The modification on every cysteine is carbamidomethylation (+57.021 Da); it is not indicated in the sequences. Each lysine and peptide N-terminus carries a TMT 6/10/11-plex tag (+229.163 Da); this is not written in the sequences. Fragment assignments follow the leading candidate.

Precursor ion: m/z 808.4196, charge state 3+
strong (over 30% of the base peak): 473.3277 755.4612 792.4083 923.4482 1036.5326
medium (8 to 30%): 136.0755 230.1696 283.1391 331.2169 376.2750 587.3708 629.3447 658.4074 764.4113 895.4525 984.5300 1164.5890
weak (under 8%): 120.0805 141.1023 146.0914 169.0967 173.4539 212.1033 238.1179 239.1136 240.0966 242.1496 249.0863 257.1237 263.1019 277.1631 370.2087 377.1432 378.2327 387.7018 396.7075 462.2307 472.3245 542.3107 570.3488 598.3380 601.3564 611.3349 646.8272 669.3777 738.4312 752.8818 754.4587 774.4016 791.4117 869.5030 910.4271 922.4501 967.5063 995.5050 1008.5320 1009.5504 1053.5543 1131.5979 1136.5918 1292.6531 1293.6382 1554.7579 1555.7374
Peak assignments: y1 = 376.28; y2 = 473.33; y3 = 587.37; y4 = 658.41; y5 = 755.46; y5++ = 378.23; y6 = 869.50; y7 = 984.53; y8 = 1131.60; b1 = 331.22; b3 = 542.31; b4 = 629.34; b5 = 792.41; b6 = 923.45; b7 = 1036.53; b8 = 1164.59; b9 = 1292.65; y3-NH3 = 570.35; y5-NH3 = 738.43; y7-NH3 = 967.51; b4-H2O = 611.33; b5-H2O = 774.40; a5 = 764.41; a6 = 895.45; a7 = 1008.53; a8 = 1136.59; internal-PA-CO = 141.10; internal-PA = 169.10; internal-PN = 212.10; internal-LQ = 242.15; internal-QQ = 257.12; internal-FD = 263.10; internal-NPA = 283.14; internal-LQQ = 370.21; internal-FDN = 377.14; Imm-F = 120.08; Imm-Y = 136.08; cleaved tag = 230.17
Suggested sequence: TPNSYMLQQFDNPANPK
Certainty: 0.99
Molecular formula: C102[13C]8H169N25[15N]2O32S
Bond coverage: 15 of 16
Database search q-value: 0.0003
From protein: Cysteine synthase, chloroplastic/chromoplastic (OASB, P47999)
Species: Arabidopsis thaliana
Precursor neutral mass: 2422.237 Da

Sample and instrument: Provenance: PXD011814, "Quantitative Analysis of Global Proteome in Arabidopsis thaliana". The sample originates from Arabidopsis thaliana. Cleavage enzyme: trypsin. Acquired on Q Exactive with HCD.